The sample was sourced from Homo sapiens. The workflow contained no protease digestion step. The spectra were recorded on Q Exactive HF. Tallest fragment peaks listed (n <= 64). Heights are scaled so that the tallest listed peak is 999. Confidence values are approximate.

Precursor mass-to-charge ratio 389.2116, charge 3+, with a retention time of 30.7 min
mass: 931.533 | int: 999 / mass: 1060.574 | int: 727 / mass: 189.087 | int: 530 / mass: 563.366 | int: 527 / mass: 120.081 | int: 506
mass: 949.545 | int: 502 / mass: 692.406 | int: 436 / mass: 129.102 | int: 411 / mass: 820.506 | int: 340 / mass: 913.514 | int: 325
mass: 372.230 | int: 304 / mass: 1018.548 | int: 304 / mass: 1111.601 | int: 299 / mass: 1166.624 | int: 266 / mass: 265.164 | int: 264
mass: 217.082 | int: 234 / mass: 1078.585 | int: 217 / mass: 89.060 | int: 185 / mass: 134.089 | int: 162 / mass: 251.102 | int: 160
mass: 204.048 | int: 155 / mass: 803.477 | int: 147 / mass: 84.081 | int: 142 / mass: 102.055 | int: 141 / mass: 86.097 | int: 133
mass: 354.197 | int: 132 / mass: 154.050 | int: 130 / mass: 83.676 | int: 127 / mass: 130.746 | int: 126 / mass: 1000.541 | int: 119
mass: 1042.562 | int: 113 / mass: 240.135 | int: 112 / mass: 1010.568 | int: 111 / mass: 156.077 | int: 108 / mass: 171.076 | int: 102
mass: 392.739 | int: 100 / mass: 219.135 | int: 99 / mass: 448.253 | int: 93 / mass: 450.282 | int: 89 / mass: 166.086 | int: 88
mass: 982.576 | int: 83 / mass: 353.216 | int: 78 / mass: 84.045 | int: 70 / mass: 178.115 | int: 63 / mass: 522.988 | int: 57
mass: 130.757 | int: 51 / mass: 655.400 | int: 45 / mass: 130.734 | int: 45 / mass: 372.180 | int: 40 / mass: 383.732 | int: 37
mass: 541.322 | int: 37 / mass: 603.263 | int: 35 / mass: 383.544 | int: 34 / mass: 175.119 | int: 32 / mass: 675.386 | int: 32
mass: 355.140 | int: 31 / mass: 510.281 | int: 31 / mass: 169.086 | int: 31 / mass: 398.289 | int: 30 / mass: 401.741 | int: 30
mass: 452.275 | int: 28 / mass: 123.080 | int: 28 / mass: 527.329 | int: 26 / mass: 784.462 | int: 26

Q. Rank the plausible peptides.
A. SEEKELRKF, confident

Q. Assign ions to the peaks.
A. {"166.086": "y1", "450.282": "y3", "563.366": "y4", "692.406": "y5", "820.506": "y6", "949.545": "y7", "1078.585": "y8", "217.082": "b2", "603.263": "b5", "1000.541": "b8", "675.386": "y5-NH3", "803.477": "y6-NH3", "931.533": "y7-H2O", "1060.574": "y8-H2O", "189.087": "a2", "398.289": "int LRK", "527.329": "int KELR", "84.045": "imm. E-H2O", "84.081": "imm. K-NH3", "86.097": "imm. L/I", "102.055": "imm. E", "120.081": "imm. F"}